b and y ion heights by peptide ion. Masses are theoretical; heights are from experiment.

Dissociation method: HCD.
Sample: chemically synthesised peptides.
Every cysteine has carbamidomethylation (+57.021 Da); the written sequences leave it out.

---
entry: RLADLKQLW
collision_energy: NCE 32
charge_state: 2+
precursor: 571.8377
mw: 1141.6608
mz: [205.097, 270.192, 318.181, 341.230, 349.221, 413.251, 446.240, 456.257, 469.793, 569.341, 574.335, 687.419, 697.436, 825.494, 938.578, 986.567]
y: [48, 2, 41, 7, 3, 58, 4, 71, 75, 57, 3, 5, 100, 49, 10, 1]
annotation: ["y(1)+", "b(2)+", "y(2)+", "b(3)+", "b(6)++", "b(7)++", "y(3)+", "b(4)+", "b(8)++", "b(5)+", "y(4)+", "y(5)+", "b(6)+", "b(7)+", "b(8)+", "y(8)+"]

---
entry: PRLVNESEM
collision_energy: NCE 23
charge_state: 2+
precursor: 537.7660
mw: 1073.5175
mz: [150.058, 254.161, 279.101, 355.203, 366.133, 367.245, 398.719, 463.241, 466.314, 495.176, 580.357, 609.218, 709.399, 796.431, 821.371, 925.474, 977.472]
y: [60, 6, 13, 9, 11, 2, 18, 84, 21, 3, 13, 7, 38, 50, 2, 100, 1]
annotation: ["y(1)+", "b(2)+", "y(2)+", "b(6)++", "y(3)+", "b(3)+", "b(7)++", "b(8)++", "b(4)+", "y(4)+", "b(5)+", "y(5)+", "b(6)+", "b(7)+", "y(7)+", "b(8)+", "y(8)+"]

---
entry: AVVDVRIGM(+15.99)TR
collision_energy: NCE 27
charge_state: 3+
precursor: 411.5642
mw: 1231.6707
mz: [171.113, 175.119, 424.742, 480.223, 482.256, 531.790, 581.324, 593.308]
y: [13, 1, 71, 1, 27, 100, 10, 2]
annotation: ["b(2)+", "y(1)+", "y(7)++", "y(4)+", "y(8)++", "y(9)++", "y(10)++", "y(5)+"]

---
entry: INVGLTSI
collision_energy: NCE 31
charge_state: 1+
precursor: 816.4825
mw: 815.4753
mz: [132.102, 219.134, 228.134, 320.182, 327.203, 384.224, 433.266, 490.287, 497.308, 589.356, 598.356, 685.388]
y: [4, 17, 100, 19, 24, 84, 3, 3, 19, 12, 13, 6]
annotation: ["y(1)+", "y(2)+", "b(2)+", "y(3)+", "b(3)+", "b(4)+", "y(4)+", "y(5)+", "b(5)+", "y(6)+", "b(6)+", "b(7)+"]

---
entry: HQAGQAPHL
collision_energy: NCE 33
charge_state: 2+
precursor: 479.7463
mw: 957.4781
mz: [261.625, 266.125, 269.161, 297.143, 337.162, 345.670, 366.214, 394.183, 411.217, 414.199, 437.251, 522.242, 593.279, 622.331, 690.332, 693.368, 821.426, 827.391]
y: [6, 51, 46, 9, 9, 2, 100, 4, 6, 20, 15, 23, 69, 16, 14, 51, 14, 1]
annotation: ["b(5)++", "b(2)+", "y(2)+", "b(6)++", "b(3)+", "b(7)++", "y(3)+", "b(4)+", "y(8)++", "b(8)++", "y(4)+", "b(5)+", "b(6)+", "y(6)+", "b(7)+", "y(7)+", "y(8)+", "b(8)+"]

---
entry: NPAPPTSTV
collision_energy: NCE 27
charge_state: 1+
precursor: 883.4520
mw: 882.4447
mz: [212.103, 283.140, 380.193, 504.266, 578.293, 601.319, 665.325, 672.356, 766.373, 769.409]
y: [4, 2, 2, 2, 1, 100, 3, 8, 2, 4]
annotation: ["b(2)+", "b(3)+", "b(4)+", "y(5)+", "b(6)+", "y(6)+", "b(7)+", "y(7)+", "b(8)+", "y(8)+"]

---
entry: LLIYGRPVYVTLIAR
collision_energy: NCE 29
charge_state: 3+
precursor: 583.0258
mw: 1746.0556
mz: [175.119, 227.175, 340.259, 359.240, 472.324, 573.372, 622.877, 672.440, 704.409, 760.951, 817.493, 835.504, 1031.625, 1075.630]
y: [2, 18, 2, 2, 2, 5, 15, 2, 57, 100, 13, 1, 4, 2]
annotation: ["y(1)+", "b(2)+", "b(3)+", "y(3)+", "y(4)+", "y(5)+", "y(11)++", "y(6)+", "y(12)++", "y(13)++", "y(14)++", "y(7)+", "y(9)+", "b(9)+"]

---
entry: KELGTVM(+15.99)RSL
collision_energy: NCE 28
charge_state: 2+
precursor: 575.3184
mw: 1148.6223
mz: [219.134, 258.145, 371.229, 375.235, 428.250, 446.750, 466.255, 509.771, 511.271, 522.270, 529.298, 621.339, 628.366, 722.387, 775.402, 779.408, 892.492, 1021.535]
y: [2, 17, 26, 6, 5, 7, 8, 11, 5, 12, 5, 14, 5, 15, 2, 68, 100, 61]
annotation: ["y(2)+", "b(2)+", "b(3)+", "y(3)+", "b(4)+", "y(8)++", "b(8)++", "b(9)++", "y(9)++", "y(4)+", "b(5)+", "y(5)+", "b(6)+", "y(6)+", "b(7)+", "y(7)+", "y(8)+", "y(9)+"]

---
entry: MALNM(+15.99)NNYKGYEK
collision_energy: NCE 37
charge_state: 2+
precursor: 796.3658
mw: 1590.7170
mz: [147.113, 203.085, 276.155, 316.169, 439.219, 496.240, 577.260, 624.335, 787.398, 901.441, 1015.484, 1162.520, 1276.563]
y: [44, 100, 33, 20, 6, 86, 7, 44, 32, 9, 30, 11, 6]
annotation: ["y(1)+", "b(2)+", "y(2)+", "b(3)+", "y(3)+", "y(4)+", "b(10)++", "y(5)+", "y(6)+", "y(7)+", "y(8)+", "y(9)+", "y(10)+"]

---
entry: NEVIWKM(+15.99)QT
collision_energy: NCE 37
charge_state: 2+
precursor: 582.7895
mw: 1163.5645
mz: [120.066, 244.093, 343.161, 395.159, 456.245, 523.254, 709.334, 822.418, 921.486]
y: [6, 100, 59, 25, 4, 29, 19, 9, 5]
annotation: ["y(1)+", "b(2)+", "b(3)+", "y(3)+", "b(4)+", "y(4)+", "y(5)+", "y(6)+", "y(7)+"]